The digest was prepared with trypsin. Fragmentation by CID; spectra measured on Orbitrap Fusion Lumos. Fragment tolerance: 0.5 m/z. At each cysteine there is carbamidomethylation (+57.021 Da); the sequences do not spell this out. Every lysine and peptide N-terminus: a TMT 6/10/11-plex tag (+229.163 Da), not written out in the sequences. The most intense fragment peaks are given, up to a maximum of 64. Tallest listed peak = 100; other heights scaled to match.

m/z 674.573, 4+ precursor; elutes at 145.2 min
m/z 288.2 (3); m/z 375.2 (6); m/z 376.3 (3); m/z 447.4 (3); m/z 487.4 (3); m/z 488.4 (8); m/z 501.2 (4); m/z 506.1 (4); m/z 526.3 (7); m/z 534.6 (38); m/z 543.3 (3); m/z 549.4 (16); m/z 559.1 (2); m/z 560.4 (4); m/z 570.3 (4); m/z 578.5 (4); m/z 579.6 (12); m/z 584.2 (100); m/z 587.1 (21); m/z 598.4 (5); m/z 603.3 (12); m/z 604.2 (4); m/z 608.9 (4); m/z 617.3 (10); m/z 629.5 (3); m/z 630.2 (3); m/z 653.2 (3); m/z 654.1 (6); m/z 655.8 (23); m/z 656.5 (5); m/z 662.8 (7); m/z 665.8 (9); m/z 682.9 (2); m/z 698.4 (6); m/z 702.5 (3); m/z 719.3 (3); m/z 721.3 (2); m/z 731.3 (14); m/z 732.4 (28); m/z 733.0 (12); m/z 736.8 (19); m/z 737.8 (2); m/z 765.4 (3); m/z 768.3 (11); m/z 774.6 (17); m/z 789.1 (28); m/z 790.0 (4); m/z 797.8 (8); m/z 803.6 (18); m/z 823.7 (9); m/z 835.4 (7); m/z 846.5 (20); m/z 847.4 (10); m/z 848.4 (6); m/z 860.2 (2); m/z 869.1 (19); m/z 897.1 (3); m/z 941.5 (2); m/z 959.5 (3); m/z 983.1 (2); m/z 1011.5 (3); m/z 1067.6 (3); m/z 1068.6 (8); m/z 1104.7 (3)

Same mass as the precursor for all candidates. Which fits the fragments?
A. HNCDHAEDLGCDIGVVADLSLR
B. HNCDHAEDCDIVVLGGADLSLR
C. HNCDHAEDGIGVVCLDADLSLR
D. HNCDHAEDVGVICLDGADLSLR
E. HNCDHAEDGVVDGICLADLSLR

Option D: HNCDHAEDVGVICLDGADLSLR.

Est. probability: 0.99
Annotation: y2+ (288.2), y3+ (375.2), y4+ (488.4), b13+++ (579.6), y5+ (603.3), y5+ M+1 (604.2), y11++ or b14+++ (617.3), b15+++ (655.8), y7+ (731.3), b11++ (732.4), b18+++ (736.8), b19+++ (774.6), b12++ (789.1), b20+++ (803.6), y8+ (846.5), y8+ M+1 (847.4), b13++ (869.1), y9-H2O+ (941.5), y9+ (959.5), b15++ (983.1), b16++ (1011.5), b18++ (1104.7)